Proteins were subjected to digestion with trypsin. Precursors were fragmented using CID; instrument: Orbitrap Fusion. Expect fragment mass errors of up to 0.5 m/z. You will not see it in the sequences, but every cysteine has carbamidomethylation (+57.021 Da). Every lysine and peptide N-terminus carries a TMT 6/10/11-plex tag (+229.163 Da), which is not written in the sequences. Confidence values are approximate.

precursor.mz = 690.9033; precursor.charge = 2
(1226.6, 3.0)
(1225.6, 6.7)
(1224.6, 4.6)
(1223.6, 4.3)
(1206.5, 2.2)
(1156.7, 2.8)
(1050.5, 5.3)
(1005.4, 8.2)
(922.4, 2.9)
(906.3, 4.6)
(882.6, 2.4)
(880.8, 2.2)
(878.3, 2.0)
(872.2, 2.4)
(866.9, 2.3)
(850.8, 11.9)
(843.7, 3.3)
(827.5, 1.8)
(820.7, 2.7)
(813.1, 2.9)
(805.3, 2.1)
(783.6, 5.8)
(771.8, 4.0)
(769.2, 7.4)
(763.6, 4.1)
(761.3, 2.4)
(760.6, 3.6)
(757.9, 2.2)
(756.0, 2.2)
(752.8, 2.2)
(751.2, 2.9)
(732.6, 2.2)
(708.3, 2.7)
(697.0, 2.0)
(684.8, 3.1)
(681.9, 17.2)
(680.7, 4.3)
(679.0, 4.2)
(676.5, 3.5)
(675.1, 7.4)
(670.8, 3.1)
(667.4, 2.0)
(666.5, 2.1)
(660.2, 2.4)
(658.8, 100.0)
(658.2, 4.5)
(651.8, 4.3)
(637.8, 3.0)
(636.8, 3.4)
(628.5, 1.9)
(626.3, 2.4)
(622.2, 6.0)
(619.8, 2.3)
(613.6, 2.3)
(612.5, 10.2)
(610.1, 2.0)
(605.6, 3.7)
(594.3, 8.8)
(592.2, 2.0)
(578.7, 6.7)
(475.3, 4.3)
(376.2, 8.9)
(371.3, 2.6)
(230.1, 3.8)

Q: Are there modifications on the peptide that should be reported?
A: Modifications to report: none.

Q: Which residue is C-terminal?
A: The residue is lysine (K).

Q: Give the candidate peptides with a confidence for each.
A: TQYFHVK
Match confidence: 99%
Other candidates: none

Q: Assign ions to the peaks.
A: 681.9 -> precursor-H2O^2+, 612.5 -> y3, 376.2 -> y1, 594.3 -> a3 or y3-H2O, 1005.4 -> b6, 769.2 -> b4, 622.2 -> b3, 1050.5 -> y6, 906.3 -> b5, 475.3 -> y2, 922.4 -> y5, 751.2 -> b4-H2O, 613.6 -> y3 isotope

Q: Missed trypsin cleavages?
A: No, none.

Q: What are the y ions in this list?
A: y1, y2, y3, y5 and y6.